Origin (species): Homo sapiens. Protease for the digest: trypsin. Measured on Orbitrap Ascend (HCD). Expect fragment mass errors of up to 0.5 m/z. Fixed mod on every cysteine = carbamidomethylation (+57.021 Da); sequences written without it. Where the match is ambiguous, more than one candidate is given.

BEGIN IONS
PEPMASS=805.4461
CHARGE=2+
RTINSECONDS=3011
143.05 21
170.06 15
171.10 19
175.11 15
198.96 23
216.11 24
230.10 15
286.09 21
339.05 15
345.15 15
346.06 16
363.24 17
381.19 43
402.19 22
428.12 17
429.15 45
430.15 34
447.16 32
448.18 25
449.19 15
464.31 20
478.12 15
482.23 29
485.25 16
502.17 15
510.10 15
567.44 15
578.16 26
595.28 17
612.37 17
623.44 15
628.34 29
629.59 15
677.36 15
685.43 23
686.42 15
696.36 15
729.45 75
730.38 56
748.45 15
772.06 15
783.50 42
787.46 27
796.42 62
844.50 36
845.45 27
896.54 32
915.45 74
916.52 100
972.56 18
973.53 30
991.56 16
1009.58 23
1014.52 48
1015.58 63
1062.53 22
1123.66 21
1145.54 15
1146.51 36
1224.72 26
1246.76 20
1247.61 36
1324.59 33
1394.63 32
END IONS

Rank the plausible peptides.
GISQTNLITTVTPEK[Label:13C(6)15N(2)]
Est. probability: 99%

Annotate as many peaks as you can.
y3 +PEK[Label:13C(6)15N(2)] 381.19; y4 +T 482.23; y7 +TTV 783.50; y8 +I 896.54; y9 +L 1009.58; y10 +N 1123.66; y11 +T 1224.72; b2 +GI 171.10; y3-H2O 363.24; y4-H2O 464.31; y9-H2O 991.56; b7-H2O 696.36; a2 143.05; a3 230.10; p-H2O^2 796.42